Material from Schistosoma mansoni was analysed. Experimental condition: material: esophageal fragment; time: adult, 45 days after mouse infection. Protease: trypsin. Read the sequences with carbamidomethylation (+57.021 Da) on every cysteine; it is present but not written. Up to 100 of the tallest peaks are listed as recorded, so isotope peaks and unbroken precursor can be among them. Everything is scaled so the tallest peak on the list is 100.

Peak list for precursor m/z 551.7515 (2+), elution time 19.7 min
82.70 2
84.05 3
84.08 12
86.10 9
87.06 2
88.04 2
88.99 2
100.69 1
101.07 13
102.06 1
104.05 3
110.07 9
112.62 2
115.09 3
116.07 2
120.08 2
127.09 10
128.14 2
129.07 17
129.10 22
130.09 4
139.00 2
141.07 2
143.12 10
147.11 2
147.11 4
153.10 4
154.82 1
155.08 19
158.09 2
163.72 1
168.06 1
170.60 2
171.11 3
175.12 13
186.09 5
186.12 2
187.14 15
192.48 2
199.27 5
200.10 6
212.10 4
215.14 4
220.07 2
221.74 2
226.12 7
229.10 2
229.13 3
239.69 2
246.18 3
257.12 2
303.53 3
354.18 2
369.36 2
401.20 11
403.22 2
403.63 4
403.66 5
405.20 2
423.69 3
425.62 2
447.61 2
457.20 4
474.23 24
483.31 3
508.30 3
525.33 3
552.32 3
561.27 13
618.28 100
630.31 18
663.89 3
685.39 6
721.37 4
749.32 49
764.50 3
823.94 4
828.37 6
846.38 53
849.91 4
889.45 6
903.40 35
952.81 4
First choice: GAAGPMGSP[Oxidation]GER
Probability correct: 0.99
Could also be: -
Precursor mass error: +1.0 ppm; Explained intensity: 61%; From protein: Putative collagen alpha-1(V) chain (A0A3Q0KKN8); Location: 1215-1226; Protein's organism: Schistosoma mansoni; Stretches of unproven order: G1-A2, P9-E11
Peak annotations: 618.28: y6 | 846.38: y8 | 749.32: y7 | 903.40: y9 | 474.23: y4 | 155.08: int GP | 129.07: b2 | 175.12: y1 | 101.07: a2 | 561.27: y5 | 127.09: int GP-CO | 226.12: int AGP | 200.10: b3 | 828.37: y8-H2O | 457.20: y4-NH3 | 229.13: a4 | 423.69: y8 2+ | 104.05: imm M | 84.05: imm E-H2O | 229.10: int PM | 158.09: y1-NH3 | 354.18: b5 | 257.12: b4 | 102.06: imm E